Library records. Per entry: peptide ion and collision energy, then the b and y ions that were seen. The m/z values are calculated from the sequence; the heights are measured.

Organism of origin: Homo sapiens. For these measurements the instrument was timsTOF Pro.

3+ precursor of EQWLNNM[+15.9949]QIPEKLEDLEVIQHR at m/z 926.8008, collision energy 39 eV
<pre>
> 258.1085 [67] "b2"
> 440.2365 [7] "y3"
> 444.1878 [100] "b3"
> 553.3205 [47] "y4"
> 557.2719 [44] "b4"
> 626.3383 [8] "y10++"
> 652.3889 [18] "y5"
> 671.3148 [58] "b5"
> 690.3857 [92] "y11++"
> 781.4315 [32] "y6"
> 785.3577 [8] "b6"
> 803.4334 [84] "y13++"
> 820.9087 [28] "b13++"
> 859.9754 [48] "y14++"
> 885.4300 [27] "b14++"
> 894.5156 [44] "y7"
> 932.3931 [17] "b7"
> 997.5224 [14] "y16++"
> 999.4855 [55] "b16++"
> 1009.5425 [32] "y8"
> 1054.5438 [42] "y17++"
> 1060.4517 [33] "b8"
> 1064.0068 [28] "b17++"
> 1111.5653 [92] "y18++"
> 1113.5410 [54] "b18++"
> 1138.5851 [19] "y9"
> 1168.1074 [30] "y19++"
> 1170.0830 [45] "b19++"
> 1173.5358 [14] "b9"
> 1251.6692 [8] "y10"
> 1261.1470 [31] "y20++"
> 1302.6417 [44] "b21++"
</pre>

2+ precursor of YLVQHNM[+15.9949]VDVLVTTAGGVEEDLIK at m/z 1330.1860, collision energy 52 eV
<pre>
> 260.1969 [55] "y2"
> 488.3079 [43] "y4"
> 641.3406 [69] "b5"
> 755.3835 [11] "b6"
> 845.4615 [81] "y7"
> 1030.5415 [16] "y10"
> 1215.5826 [100] "b10"
> 1331.7053 [45] "y13"
> 1427.7351 [36] "b12"
</pre>

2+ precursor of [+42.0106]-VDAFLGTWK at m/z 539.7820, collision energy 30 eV
<pre>
> 257.1132 [66] "b2"
> 328.1503 [45] "b3"
> 333.1921 [47] "y2"
> 434.2398 [32] "y3"
> 475.2187 [29] "b4"
> 491.2613 [100] "y4"
> 588.3028 [22] "b5"
> 604.3453 [74] "y5"
> 645.3243 [16] "b6"
> 751.4138 [27] "y6"
> 822.4509 [38] "y7"
> 937.4778 [34] "y8"
</pre>

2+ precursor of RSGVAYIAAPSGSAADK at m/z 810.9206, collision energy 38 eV
<pre>
> 333.1768 [5] "y3"
> 404.2140 [18] "y4"
> 471.2674 [13] "b5"
> 491.2460 [37] "y5"
> 548.2675 [36] "y6"
> 634.3307 [41] "b6"
> 635.2995 [14] "y7"
> 732.3522 [35] "y8"
> 747.4148 [26] "b7"
> 803.3893 [12] "y9"
> 818.4519 [25] "b8"
> 889.4890 [100] "b9"
> 987.5106 [10] "y11"
> 1130.5953 [5] "b12"
> 1217.6273 [26] "b13"
> 1221.6110 [28] "y13"
> 1288.6644 [10] "b14"
> 1359.7015 [17] "b15"
> 1474.7285 [28] "b16"
</pre>

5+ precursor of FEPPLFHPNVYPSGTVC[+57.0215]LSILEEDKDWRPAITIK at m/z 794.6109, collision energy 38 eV
<pre>
> 260.1969 [49] "y2"
> 277.1183 [45] "b2"
> 361.2445 [21] "y3"
> 492.8031 [100] "y8++"
> 545.3657 [63] "y5"
> 550.3166 [59] "y9++"
> 614.3641 [47] "y10++"
> 642.4185 [62] "y6"
> 671.3350 [59] "b11++"
> 731.3763 [53] "b6"
> 736.3988 [45] "y12++"
> 800.9201 [9] "y13++"
> 857.4622 [93] "y14++"
> 891.9461 [39] "b16++"
> 914.0042 [81] "y15++"
> 957.5202 [47] "y16++"
> 984.5989 [47] "y8"
> 1014.0622 [90] "y17++"
> 1094.0775 [45] "y18++"
> 1099.6259 [18] "y9"
> 1143.6117 [45] "y19++"
> 1185.1035 [42] "b21++"
> 1194.1356 [39] "y20++"
> 1222.6464 [51] "y21++"
> 1227.7208 [36] "y10"
> 1266.1624 [20] "y22++"
> 1314.6887 [43] "y23++"
> 1342.7478 [24] "y11"
</pre>

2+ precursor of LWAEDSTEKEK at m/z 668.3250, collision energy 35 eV
<pre>
> 276.1554 [100] "y2"
> 300.1707 [58] "b2"
> 371.2078 [97] "b3"
> 500.2504 [71] "b4"
> 533.2930 [99] "y4"
> 615.2773 [52] "b5"
> 634.3406 [71] "y5"
> 721.3727 [64] "y6"
> 803.3570 [13] "b7"
> 836.3996 [75] "y7"
> 965.4422 [70] "y8"
> 1036.4794 [13] "y9"
> 1060.4945 [87] "b9"
> 1222.5586 [13] "y10"
</pre>

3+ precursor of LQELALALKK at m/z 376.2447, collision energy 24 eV
<pre>
> 371.1925 [41] "b3"
> 388.2918 [70] "y3"
> 459.3289 [100] "y4"
> 484.2766 [61] "b4"
> 572.4130 [82] "y5"
> 643.4501 [97] "y6"
</pre>

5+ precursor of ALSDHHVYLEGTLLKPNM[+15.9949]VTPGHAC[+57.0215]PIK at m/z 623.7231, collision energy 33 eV
<pre>
> 331.1562 [55] "b6++"
> 357.2496 [65] "y3"
> 363.1918 [80] "y6++"
> 380.6905 [51] "b7++"
> 387.1874 [8] "b4"
> 440.2289 [40] "y8++"
> 462.2221 [52] "b8++"
> 490.7527 [60] "y9++"
> 517.2803 [88] "y4"
> 524.2463 [55] "b5"
> 583.2855 [62] "b10++"
> 588.3174 [36] "y5"
> 611.7962 [39] "b11++"
> 661.3052 [68] "b6"
> 662.3200 [32] "b12++"
> 670.8261 [49] "y12++"
> 718.8621 [36] "b13++"
> 719.3525 [42] "y13++"
> 725.3763 [44] "y6"
> 760.3737 [63] "b7"
> 775.4041 [8] "b14++"
> 782.3978 [25] "y7"
> 783.4000 [74] "y14++"
> 839.9420 [42] "y15++"
> 879.4506 [100] "y8"
> 896.4841 [18] "y16++"
> 923.4370 [38] "b8"
> 980.4982 [32] "y9"
> 1036.5210 [19] "b9"
> 1040.0399 [25] "y19++"
> 1079.5667 [35] "y10"
> 1222.5851 [20] "b11"
> 1437.6978 [8] "y13"
</pre>

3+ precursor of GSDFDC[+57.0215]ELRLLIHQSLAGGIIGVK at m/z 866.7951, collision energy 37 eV
<pre>
> 260.0877 [45] "b3"
> 407.1561 [71] "b4"
> 416.2867 [24] "y4"
> 586.3923 [50] "y6"
> 590.3458 [58] "y12++"
> 597.2664 [44] "b10++"
> 643.4138 [100] "y7"
> 646.8879 [25] "y13++"
> 653.8085 [76] "b11++"
> 710.3505 [45] "b12++"
> 714.4509 [49] "y8"
> 759.9719 [58] "y15++"
> 778.8799 [50] "b13++"
> 811.2563 [40] "b7"
> 827.5349 [55] "y9"
> 838.0225 [51] "y16++"
> 842.9092 [70] "b14++"
> 886.4252 [44] "b15++"
> 914.5670 [26] "y10"
> 978.4858 [24] "b17++"
> 1006.9966 [24] "b18++"
> 1039.1012 [24] "y19++"
> 1042.6255 [61] "y11"
> 1092.0493 [26] "b20++"
> 1096.6146 [63] "y20++"
> 1148.5913 [47] "b21++"
> 1170.1488 [40] "y21++"
> 1177.1021 [32] "b22++"
> 1179.6844 [39] "y12"
> 1226.6364 [34] "b23++"
> 1227.6624 [45] "y22++"
> 1419.6937 [46] "b12"
</pre>

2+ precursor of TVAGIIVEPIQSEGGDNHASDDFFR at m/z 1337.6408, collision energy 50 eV
<pre>
> 442.2660 [49] "b5"
> 469.2558 [68] "y3"
> 555.3501 [60] "b6"
> 783.4611 [100] "b8"
> 994.4377 [14] "y8"
> 1108.4806 [14] "y9"
> 1337.5505 [61] "y12"
> 1337.7311 [100] "b13"
</pre>

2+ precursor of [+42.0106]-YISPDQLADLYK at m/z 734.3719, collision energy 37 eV
<pre>
> 310.1761 [33] "y2"
> 319.1652 [100] "b2"
> 406.1973 [41] "b3"
> 423.2602 [17] "y3"
> 538.2872 [21] "y4"
> 609.3243 [32] "y5"
> 618.2770 [5] "b5"
> 722.4083 [41] "y6"
> 746.3356 [6] "b6"
> 850.4669 [41] "y7"
> 859.4196 [10] "b7"
> 930.4567 [29] "b8"
> 965.4938 [23] "y8"
> 1062.5466 [60] "y9"
> 1149.5786 [54] "y10"
> 1262.6627 [23] "y11"
</pre>

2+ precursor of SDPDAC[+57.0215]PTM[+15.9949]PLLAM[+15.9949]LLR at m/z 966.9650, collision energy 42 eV
<pre>
> 401.2871 [24] "y3"
> 415.1460 [81] "b4"
> 486.1831 [61] "b5"
> 619.3596 [47] "y5"
> 646.2137 [100] "b6"
> 732.4437 [51] "y6"
> 1287.7163 [40] "y11"
</pre>

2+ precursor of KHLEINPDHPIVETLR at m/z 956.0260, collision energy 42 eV
<pre>
> 266.1612 [100] "b2"
> 389.2507 [69] "y3"
> 508.2878 [40] "b4"
> 518.2933 [63] "y4"
> 617.3617 [31] "y5"
> 621.3719 [59] "b5"
> 735.4148 [93] "b6"
> 827.4985 [75] "y7"
> 947.4945 [60] "b8"
> 964.5574 [53] "y8"
> 1084.5535 [62] "b9"
> 1176.6372 [57] "y10"
> 1290.6801 [32] "y11"
</pre>